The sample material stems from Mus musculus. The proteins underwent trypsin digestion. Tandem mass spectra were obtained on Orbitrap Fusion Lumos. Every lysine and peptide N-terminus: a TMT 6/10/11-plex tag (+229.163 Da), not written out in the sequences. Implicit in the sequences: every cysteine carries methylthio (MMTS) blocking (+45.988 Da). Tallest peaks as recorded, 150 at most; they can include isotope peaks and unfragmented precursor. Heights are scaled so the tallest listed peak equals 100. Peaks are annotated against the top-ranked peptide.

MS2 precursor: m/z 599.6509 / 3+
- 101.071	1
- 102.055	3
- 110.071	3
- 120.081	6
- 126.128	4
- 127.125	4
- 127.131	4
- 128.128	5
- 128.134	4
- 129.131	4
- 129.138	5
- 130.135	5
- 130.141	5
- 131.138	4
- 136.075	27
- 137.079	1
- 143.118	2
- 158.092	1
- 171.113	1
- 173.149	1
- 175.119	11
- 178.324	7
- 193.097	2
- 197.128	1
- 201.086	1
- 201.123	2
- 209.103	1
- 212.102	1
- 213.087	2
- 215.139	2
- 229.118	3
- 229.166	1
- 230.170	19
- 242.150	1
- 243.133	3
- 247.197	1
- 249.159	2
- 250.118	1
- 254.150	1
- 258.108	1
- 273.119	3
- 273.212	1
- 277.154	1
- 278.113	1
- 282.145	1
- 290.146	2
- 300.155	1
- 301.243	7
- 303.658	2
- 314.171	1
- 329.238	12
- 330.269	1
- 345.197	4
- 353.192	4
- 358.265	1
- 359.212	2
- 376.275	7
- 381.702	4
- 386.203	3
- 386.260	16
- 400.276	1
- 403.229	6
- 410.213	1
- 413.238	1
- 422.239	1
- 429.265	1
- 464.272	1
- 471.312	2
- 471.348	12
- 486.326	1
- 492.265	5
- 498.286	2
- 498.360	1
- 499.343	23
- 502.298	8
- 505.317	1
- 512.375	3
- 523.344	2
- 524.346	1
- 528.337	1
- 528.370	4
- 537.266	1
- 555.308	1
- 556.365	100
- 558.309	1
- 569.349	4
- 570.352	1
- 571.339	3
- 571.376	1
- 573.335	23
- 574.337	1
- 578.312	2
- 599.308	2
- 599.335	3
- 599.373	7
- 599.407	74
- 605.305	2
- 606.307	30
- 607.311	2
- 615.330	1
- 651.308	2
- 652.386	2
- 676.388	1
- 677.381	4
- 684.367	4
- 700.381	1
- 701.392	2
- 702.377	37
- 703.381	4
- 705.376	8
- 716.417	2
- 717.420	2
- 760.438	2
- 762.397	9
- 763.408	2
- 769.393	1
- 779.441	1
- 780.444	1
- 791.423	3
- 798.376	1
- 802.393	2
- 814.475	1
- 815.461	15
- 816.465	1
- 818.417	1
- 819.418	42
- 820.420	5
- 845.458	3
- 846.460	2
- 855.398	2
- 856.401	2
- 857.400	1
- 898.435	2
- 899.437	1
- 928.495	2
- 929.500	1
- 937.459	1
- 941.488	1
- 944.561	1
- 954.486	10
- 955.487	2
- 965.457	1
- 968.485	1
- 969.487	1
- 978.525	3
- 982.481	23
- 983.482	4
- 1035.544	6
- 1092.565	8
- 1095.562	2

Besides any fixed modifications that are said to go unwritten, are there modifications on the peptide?
Yes. Modification(s): deamidation on Q9.

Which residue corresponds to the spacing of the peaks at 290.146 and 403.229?
Measured gap 113.083 versus residue mass 113.084: a match to leucine or isoleucine (L/I).

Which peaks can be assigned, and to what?
y1 +R = 175.119 | y2 +D = 290.146 | y3 +L = 403.229 | y4 +V = 502.298 | y5 +A = 573.335 | y6 +Q[+0.9840] = 702.377 | y7 +I = 815.461 | y8 +Y = 978.525 | y9 +G = 1035.544 | y10 +G = 1092.565 | b1 +D = 345.197 | b2 +F = 492.265 | b3 +N = 606.307 | b4 +V = 705.376 | b5 +G = 762.397 | b6 +G = 819.418 | b7 +Y = 982.481 | b8 +I = 1095.562 | y1-NH3 = 158.092 | y2-NH3 = 273.119 | y3-NH3 = 386.203 | y6-H2O = 684.367 | b6-NH3 = 802.393 | b7-NH3 = 965.457 | a2 = 464.272 | a3 = 578.312 | a4 = 677.381 | a6 = 791.423 | a7 = 954.486 | internal AV-CO = 143.118 | internal AV = 171.113 | internal Q[+0.9840]A = 201.086 | internal LD-CO = 201.123 | internal IQ[+0.9840]-CO = 215.139 | internal LD = 229.118 | internal IQ[+0.9840] = 243.133 | internal YI-CO = 249.159 | internal YI = 277.154 | internal GGY = 278.113 | internal Q[+0.9840]AV = 300.155 | internal IQ[+0.9840]A = 314.171 | internal IQ[+0.9840]AV = 413.238 | immonium F = 120.081 | immonium Y = 136.075 | tag ion = 230.170 | reporter = 126.128 | reporter = 127.125 | reporter = 127.131 | reporter = 128.128 | reporter = 128.134 | reporter = 129.131 | reporter = 129.138 | reporter = 130.135 | reporter = 130.141 | reporter = 131.138 | immonium Y 13C = 137.079 | y5 13C = 574.337 | b3 13C = 607.311 | y6 13C = 703.381 | y7 13C = 816.465 | b6 13C = 820.420 | a7 13C = 955.487 | b7 13C = 983.482

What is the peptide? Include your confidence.
DFNVGGYIQ[+0.9840]AVLDR
How sure: 99%

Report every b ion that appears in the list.
b1, b2, b3, b4, b5, b6, b7 and b8.

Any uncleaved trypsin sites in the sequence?
The peptide contains none.

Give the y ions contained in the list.
y1, y2, y3, y4, y5, y6, y7, y8, y9 and y10.

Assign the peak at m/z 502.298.
m/z 502.298 represents y4, namely the last 4 residues (VLDR), charge 1+.